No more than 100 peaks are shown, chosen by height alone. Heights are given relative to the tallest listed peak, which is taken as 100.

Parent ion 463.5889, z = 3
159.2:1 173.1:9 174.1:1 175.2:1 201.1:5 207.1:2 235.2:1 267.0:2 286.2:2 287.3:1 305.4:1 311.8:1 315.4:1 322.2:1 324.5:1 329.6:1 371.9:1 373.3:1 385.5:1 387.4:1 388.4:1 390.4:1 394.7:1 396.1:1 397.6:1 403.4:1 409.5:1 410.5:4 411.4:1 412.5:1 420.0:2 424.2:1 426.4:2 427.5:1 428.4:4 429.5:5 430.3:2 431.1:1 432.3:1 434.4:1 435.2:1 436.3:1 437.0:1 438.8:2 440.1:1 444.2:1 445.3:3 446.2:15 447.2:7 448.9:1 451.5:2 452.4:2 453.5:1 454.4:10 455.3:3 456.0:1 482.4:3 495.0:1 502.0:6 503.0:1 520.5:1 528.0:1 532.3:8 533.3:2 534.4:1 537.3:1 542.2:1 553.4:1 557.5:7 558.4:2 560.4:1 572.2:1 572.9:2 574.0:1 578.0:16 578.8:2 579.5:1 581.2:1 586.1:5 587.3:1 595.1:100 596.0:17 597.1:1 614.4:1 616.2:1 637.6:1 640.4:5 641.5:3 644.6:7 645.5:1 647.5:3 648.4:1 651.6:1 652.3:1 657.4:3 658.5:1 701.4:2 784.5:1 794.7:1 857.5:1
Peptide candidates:
1. TVE[+57.0215]NIKDPLFR [outside chance, 35%]
2. TVENIK[+57.0215]DPLFR [outside chance, 25%]
3. TVENIKD[+57.0215]PLFR [outside chance, 10%]
Precursor neutral mass: 1387.745 Da
Marked peaks, assuming the first:
ion	m/z
a2+	173.1
b2+	201.1
b7++	429.5
y8++	502.0
y4+	532.3
y4+ isotope	533.3
y9++	595.1
y10++	644.6
y5+	647.5
y5+ isotope	648.4

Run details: The biological source of the sample is Mus musculus. Recorded for this sample: run type: fraction series; material: brain; extract: whole proteome, in-gel tryptic digest; fraction: 1. The digesting enzyme was trypsin. Spectra were acquired by CID fragmentation; the instrument was LTQ Orbitrap. MS2 resolution: low (0.5 m/z tolerance).